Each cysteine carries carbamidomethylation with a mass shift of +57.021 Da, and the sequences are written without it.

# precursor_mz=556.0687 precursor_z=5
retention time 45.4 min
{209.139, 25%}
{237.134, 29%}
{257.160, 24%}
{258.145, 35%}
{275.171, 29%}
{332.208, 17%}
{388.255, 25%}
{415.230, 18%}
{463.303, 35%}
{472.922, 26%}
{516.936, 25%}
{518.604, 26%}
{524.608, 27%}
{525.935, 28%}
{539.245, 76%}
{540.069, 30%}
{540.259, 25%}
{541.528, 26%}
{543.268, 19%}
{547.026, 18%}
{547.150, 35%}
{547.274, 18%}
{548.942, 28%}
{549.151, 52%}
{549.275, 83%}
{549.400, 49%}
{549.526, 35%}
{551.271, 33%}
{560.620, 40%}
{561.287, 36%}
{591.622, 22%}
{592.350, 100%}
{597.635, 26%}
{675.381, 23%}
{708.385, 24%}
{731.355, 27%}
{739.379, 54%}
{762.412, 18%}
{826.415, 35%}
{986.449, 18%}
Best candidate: HVLIHTGERPFQCSQCSM[+15.9949]GFIQK (prob. 0.90)
Modifications: oxidation on M18; Chemical formula: C119H186N36O35S3; Precursor mass error: +1.0 ppm; Cleavages seen: 10 of 22; Protein: Zinc finger protein 281 (ZNF281, Q9Y2X9); Organism: Homo sapiens
Ions assigned:
275.171 y2 +QK
388.255 y3 +I
592.350 y5 +GF
739.379 y6 +M[+15.9949]
826.415 y7 +S
986.449 y8 +C
237.134 b2 +HV
463.303 b4 +LI
708.385 b12++
525.935 b13+++ +C
597.635 b15+++ +SQ
257.160 y2-H2O
258.145 y2-NH3
675.381 y6-CH4SO
762.412 y7-CH4SO
332.208 b3-H2O
209.139 a2
543.268 precursor-CH4SO^5

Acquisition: The analysed material came from Homo sapiens. Sample details: strain: U2OS; extract: His10-SUMO-2 conjugate purification (denaturing). The peptides come from proteins digested with trypsin. The method of fragmentation was HCD.